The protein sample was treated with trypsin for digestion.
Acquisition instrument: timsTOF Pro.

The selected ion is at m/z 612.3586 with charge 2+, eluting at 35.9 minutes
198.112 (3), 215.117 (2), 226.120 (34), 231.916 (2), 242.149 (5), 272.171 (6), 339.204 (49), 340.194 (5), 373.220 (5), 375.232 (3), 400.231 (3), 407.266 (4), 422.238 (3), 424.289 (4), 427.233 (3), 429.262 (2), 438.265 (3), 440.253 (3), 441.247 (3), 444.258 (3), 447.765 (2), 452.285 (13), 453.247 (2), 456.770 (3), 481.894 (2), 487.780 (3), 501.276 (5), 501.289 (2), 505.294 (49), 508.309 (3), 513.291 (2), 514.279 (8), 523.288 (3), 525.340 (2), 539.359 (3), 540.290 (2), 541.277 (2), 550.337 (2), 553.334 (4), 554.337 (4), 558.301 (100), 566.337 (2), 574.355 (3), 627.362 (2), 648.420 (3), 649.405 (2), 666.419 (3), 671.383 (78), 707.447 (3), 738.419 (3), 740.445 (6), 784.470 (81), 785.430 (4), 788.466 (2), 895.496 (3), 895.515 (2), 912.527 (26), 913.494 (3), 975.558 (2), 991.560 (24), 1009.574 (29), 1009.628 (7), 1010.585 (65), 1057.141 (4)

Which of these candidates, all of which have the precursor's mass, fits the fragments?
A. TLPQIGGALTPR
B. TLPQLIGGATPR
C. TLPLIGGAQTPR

Answer: B, TLPQLIGGATPR. Matched b and y ions per candidate: 11 for A, 14 for B and 8 for C.

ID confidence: 99%
Explained peaks:
- 226.120: internal-PQ
- 242.149: internal-QL
- 272.171: y2
- 339.204: internal-LPQ
- 373.220: y3
- 422.238: b4-H2O
- 427.233: y4-NH3
- 440.253: b4
- 444.258: y4
- 447.765: y9-H2O++
- 452.285: internal-LPQL
- 456.770: y9++
- 501.276: y5
- 505.294: y10++
- 525.340: a5
- 540.290: y6-H2O
- 541.277: y6-NH3
- 553.334: b5
- 558.301: y6
- 666.419: b6
- 671.383: y7
- 784.470: y8
- 895.496: y9-NH3
- 912.527: y9
- 991.560: y10-H2O
- 1009.574: y10